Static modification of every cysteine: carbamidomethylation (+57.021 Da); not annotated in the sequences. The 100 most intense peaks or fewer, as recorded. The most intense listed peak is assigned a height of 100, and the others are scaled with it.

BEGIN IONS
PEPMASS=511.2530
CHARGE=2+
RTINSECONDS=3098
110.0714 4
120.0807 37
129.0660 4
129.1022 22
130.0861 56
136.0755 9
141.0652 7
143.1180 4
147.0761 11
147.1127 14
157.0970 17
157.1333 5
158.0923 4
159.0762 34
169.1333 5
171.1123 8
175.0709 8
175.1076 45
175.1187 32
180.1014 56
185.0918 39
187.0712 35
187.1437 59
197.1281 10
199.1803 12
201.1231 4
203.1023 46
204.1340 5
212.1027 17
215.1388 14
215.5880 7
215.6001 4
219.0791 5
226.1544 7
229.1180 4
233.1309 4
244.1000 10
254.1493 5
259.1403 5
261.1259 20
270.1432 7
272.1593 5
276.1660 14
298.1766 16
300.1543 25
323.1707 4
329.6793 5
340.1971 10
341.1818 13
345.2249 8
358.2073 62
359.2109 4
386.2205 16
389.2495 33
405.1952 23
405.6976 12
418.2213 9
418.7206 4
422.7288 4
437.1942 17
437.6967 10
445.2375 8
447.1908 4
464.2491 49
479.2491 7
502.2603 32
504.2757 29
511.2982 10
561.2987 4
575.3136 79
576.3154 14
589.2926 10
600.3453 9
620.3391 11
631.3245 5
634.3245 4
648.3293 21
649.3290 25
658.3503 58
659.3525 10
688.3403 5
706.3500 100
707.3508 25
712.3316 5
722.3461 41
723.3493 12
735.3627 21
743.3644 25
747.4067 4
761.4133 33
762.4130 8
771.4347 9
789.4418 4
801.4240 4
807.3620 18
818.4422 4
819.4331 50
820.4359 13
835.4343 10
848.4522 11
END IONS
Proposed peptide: DALM(ox)ADITR
Posterior probability: 99%
Elemental formula: C41H72N12O16S | Bond coverage: 7 of 8 | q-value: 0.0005 | Measured neutral mass: 1020.491 Da | Order taken from the database: D1-A2
Identified fragments: 575.31 -> y5, 658.35 -> y6-CH4SO, 722.35 -> y6, 187.07 -> b2, 159.08 -> a2, 389.25 -> y3, 175.12 -> y1, 504.28 -> y4, 300.15 -> b3, 386.22 -> y7-CH4SO++, 276.17 -> y2, 576.32 -> y5 iso1, 723.35 -> y6 iso1, 835.43 -> y7, 659.35 -> y6-CH4SO iso1, 418.22 -> y7++, 771.43 -> y7-CH4SO, 479.25 -> parent-CH4SO++, 259.14 -> y2-NH3, 272.16 -> a3, 158.09 -> y1-NH3, 418.72 -> y7++ iso1, 447.19 -> b4

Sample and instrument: Digested with trypsin. Acquisition instrument: Q Exactive HF.